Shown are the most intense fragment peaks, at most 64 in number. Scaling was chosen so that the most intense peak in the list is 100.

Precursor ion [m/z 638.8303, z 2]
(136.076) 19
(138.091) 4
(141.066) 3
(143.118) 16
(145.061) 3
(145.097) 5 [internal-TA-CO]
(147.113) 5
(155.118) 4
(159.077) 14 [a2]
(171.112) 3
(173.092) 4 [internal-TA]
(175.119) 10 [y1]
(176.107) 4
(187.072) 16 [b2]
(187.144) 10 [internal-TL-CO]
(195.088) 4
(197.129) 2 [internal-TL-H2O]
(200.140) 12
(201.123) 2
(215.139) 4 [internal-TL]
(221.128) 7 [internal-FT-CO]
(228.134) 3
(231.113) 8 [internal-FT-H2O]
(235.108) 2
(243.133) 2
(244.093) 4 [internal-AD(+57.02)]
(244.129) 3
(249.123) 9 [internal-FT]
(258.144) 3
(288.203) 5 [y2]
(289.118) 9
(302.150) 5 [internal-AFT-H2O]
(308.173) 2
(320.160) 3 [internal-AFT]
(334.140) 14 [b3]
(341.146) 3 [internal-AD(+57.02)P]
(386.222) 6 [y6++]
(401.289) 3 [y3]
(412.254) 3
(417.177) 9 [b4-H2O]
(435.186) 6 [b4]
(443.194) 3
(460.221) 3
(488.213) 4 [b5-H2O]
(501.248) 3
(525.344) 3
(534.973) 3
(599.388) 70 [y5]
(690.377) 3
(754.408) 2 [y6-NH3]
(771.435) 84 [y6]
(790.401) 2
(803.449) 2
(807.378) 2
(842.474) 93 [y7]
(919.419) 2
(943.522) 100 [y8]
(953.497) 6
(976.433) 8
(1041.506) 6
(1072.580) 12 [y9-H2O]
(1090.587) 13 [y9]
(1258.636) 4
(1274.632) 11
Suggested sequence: DAFTAD(+57.02)PTLLR
Certainty: fairly confident
PTMs: carbamidomethylation on D6 | Mass error: +0.1 ppm | Measured neutral mass: 1275.646 Da | Residues the ladder does not order: D1-A2, P7-T8

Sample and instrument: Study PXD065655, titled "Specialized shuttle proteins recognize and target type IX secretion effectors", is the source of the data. The sample originates from Flavobacterium johnsoniae. Experimental condition: strain: CJ1827 (streptomycin-resistant derivative of ATCC 17061); material: cell lysate; medium: Casitone Yeast Extract (CYE); extract: anti-GFP co-immunoprecipitation after DSSO cross-linking. The protease here was trypsin. Tandem mass spectra were obtained on Q Exactive Plus. The peak lists were processed by MaxQuant, which moves fragments of known charge to their 1+ m/z.